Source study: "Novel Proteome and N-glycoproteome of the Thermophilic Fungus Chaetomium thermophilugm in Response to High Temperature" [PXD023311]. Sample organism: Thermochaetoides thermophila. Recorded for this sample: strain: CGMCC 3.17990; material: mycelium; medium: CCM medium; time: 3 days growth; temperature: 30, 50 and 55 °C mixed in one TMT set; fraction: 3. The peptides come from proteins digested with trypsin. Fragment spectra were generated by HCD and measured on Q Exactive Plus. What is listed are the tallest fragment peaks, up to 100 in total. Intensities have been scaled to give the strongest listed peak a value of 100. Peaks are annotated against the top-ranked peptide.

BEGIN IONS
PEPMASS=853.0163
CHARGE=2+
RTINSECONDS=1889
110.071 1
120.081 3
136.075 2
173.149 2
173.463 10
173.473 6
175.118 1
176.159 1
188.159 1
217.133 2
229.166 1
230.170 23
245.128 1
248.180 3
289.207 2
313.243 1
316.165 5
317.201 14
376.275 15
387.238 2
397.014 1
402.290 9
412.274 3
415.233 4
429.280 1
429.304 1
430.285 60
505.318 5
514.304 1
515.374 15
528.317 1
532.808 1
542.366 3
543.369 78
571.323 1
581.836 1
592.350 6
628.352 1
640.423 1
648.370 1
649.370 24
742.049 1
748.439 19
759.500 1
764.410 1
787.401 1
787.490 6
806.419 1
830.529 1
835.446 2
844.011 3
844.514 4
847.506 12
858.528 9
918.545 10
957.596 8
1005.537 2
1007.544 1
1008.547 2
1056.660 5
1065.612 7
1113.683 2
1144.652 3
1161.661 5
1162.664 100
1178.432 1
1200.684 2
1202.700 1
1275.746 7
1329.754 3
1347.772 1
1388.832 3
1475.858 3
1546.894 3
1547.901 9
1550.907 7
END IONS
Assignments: 120.081 (immonium F), 217.133 (int(PF-CO)), 230.170 (intact tag), 245.128 (int(PF)), 289.207 (a1), 316.165 (int(PFA)), 317.201 (b1), 376.275 (y1), 402.290 (a2), 412.274 (b2-H2O), 415.233 (int(PFAV)), 430.285 (b2), 505.318 (y2), 514.304 (int(PFAVV)), 515.374 (a3), 543.369 (b3), 571.323 (int(PFAVVG)), 581.836 (y9 2+), 592.350 (y3), 640.423 (b4), 649.370 (y4), 748.439 (y5), 759.500 (a5), 787.490 (b5), 830.529 (a6), 844.011 (precursor-H2O 2+), 844.514 (precursor-H2O 2+ isotope), 847.506 (y6), 858.528 (b6), 918.545 (y7), 957.596 (b7), 1056.660 (b8), 1065.612 (y8), 1113.683 (b9), 1144.652 (y9-H2O), 1162.664 (y9), 1275.746 (y10), 1329.754 (b11), 1388.832 (y11)
Interpretation: [+229.1629]-SLIPFAVVGSEK[+229.1629] (confidence 99%)
Modifications: a TMT 6/10/11-plex tag on the N-terminus and a TMT 6/10/11-plex tag on K12; Mass error: -2.8 ppm; Share of listed intensity explained: 85%; Cleavages seen: 11 of 11; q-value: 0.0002; Protein match: Putative GTP binding protein (CTHT_0001700, G0RZ49); Residues: 229-240; Organism: Chaetomium thermophilum